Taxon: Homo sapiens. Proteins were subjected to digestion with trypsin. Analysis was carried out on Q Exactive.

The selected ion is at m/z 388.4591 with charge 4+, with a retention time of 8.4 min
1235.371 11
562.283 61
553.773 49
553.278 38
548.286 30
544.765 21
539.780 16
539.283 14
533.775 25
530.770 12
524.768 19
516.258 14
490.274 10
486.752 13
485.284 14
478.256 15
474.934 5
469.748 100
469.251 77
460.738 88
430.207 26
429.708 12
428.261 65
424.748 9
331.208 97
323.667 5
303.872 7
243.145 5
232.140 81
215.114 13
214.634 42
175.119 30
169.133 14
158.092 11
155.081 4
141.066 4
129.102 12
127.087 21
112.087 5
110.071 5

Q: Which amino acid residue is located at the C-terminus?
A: R, arginine.

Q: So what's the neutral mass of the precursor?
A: By the relation M = (m/z − 1.00728) × 4, M is 1549.807 Da.

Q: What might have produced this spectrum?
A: EGLRGPRGDQGPVGR, 0.99

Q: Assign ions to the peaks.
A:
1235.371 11 none
562.283 61 b11++
553.773 49 b11-NH3++
553.278 38 b11-H2O++
548.286 30 y11++
544.765 21 none
539.780 16 y11-H2O++ isotope
539.283 14 y11-H2O++
533.775 25 b10++
530.770 12 none
524.768 19 b10-H2O++
516.258 14 none
490.274 10 none
486.752 13 none
485.284 14 y5
478.256 15 none
474.934 5 none
469.748 100 b9++
469.251 77 none
460.738 88 b9-H2O++
430.207 26 none
429.708 12 none
428.261 65 y4
424.748 9 none
331.208 97 y3
323.667 5 none
303.872 7 none
243.145 5 y5++
232.140 81 y2
215.114 13 y2-NH3
214.634 42 y4++
175.119 30 y1
169.133 14 none
158.092 11 y1-NH3
155.081 4 int(GP)
141.066 4 none
129.102 12 none
127.087 21 int(GP-CO)
112.087 5 immonium R-NH3
110.071 5 none

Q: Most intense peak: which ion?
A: The peak at m/z 469.748 is assigned to b9++, which represents the first 9 residues (EGLRGPRGD), charge 2+.

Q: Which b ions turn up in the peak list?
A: b9, b10 and b11.

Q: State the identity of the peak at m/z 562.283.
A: The ion at m/z 562.283 is b11++, corresponding to the first 11 residues (EGLRGPRGDQG), charge 2+.